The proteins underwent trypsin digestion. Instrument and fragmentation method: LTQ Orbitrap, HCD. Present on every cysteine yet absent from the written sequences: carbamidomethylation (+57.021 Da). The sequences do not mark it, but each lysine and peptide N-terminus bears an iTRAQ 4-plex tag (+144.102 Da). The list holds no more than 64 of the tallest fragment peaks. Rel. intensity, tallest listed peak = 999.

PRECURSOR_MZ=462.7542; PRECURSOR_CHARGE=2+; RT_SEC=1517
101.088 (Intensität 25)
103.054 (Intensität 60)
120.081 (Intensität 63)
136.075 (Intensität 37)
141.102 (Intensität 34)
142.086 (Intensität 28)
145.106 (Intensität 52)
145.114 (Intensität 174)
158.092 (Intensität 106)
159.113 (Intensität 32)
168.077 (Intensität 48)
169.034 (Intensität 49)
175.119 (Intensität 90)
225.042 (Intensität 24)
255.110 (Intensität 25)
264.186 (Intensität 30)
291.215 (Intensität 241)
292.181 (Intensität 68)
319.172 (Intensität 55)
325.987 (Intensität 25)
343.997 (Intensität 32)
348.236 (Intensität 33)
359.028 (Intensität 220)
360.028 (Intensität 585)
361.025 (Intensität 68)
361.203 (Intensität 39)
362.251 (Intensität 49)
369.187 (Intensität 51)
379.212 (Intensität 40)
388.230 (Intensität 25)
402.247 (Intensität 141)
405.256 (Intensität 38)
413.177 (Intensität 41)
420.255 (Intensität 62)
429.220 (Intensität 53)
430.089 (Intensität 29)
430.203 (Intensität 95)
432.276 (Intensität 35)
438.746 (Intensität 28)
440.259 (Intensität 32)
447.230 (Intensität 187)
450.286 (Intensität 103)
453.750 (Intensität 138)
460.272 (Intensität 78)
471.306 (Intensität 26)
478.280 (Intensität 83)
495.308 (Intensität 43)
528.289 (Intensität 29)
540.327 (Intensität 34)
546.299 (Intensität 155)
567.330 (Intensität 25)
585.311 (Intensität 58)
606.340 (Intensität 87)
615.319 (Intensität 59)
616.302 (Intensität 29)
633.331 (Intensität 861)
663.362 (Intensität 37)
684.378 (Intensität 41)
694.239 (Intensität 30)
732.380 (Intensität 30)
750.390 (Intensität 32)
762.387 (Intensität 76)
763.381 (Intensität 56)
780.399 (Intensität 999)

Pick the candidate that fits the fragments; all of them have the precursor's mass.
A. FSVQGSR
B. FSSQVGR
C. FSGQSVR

A: FSVQGSR.

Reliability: confident
Identified fragments:
mz,ion
175.119,y1
319.172,y3
447.230,y4
546.299,y5
633.331,y6
292.181,b1
379.212,b2
478.280,b3
606.340,b4
663.362,b5
750.390,b6
158.092,y1-NH3
429.220,y4-H2O
430.203,y4-NH3
528.289,y5-H2O
615.319,y6-H2O
616.302,y6-NH3
361.203,b2-H2O
460.272,b3-H2O
732.380,b6-H2O
264.186,a1
450.286,a3
453.750,parent-H2O^2+
120.081,Imm-F